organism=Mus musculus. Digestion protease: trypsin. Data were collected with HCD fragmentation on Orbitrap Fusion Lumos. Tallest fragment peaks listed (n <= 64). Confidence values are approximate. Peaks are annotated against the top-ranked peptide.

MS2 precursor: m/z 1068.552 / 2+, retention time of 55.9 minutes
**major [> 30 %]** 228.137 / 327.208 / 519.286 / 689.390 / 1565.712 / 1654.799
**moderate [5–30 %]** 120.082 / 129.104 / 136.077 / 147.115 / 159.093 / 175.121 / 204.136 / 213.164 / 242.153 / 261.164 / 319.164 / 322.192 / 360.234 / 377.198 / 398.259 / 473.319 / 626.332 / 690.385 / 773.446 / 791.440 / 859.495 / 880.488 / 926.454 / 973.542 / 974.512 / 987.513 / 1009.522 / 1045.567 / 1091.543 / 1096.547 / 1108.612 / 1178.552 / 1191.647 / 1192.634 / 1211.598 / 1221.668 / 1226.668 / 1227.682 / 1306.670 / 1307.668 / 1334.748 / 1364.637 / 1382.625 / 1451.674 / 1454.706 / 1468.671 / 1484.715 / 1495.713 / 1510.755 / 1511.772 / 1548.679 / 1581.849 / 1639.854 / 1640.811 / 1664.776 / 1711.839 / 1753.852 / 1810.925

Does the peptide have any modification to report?
No, none.

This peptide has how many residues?
A total of 21 residues.

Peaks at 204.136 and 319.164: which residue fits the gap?
The difference is 115.028, which corresponds to aspartate (D), residue mass 115.027.

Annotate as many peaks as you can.
147.115	y1
204.136	y2
319.164	y3
519.286	y5
689.390	y7
859.495	y9
973.542	y10
1191.647	y12
1306.670	y13
1510.755	y15
228.137	b2
327.208	b3
129.104	y1-H2O
120.082	immonium F

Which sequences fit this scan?
VQVVAEGFDFANGIGISLDGK, probability 0.99

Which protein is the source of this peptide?
Serum paraoxonase/arylesterase 1 (Pon1, P52430), residues 213 to 233.

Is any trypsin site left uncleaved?
None were missed.

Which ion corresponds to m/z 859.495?
The ion y9 gives the peak at m/z 859.495; it corresponds to the last 9 residues (GIGISLDGK), charge 1+.